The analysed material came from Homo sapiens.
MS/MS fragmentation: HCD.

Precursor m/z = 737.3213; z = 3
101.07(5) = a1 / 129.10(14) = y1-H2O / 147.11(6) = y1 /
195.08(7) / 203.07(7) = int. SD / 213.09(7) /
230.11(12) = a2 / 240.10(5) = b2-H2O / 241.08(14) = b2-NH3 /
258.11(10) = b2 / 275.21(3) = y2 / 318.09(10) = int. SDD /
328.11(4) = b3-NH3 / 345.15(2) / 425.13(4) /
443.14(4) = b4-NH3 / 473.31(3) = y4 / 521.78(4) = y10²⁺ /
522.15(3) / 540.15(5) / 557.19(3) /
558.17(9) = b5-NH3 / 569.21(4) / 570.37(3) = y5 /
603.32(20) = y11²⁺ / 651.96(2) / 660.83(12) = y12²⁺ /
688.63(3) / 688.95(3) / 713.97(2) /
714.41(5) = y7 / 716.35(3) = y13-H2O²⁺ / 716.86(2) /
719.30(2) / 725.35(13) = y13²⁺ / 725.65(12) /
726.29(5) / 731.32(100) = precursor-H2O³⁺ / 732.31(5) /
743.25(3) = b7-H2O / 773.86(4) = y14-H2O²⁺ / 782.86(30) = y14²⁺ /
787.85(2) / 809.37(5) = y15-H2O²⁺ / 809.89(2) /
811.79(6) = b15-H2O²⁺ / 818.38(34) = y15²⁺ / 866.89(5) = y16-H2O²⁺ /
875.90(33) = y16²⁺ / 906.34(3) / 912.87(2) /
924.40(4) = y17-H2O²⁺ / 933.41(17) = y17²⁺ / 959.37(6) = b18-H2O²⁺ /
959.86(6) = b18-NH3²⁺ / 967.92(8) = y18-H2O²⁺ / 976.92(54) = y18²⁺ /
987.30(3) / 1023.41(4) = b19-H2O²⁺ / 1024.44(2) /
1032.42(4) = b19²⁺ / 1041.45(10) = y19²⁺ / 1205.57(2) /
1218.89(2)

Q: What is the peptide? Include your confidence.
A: QESDDADEDYGRDSGPPTKK (99%)

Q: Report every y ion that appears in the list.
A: y1, y2, y4, y5, y7, y10, y11, y12, y13, y14, y15, y16, y17, y18 and y19.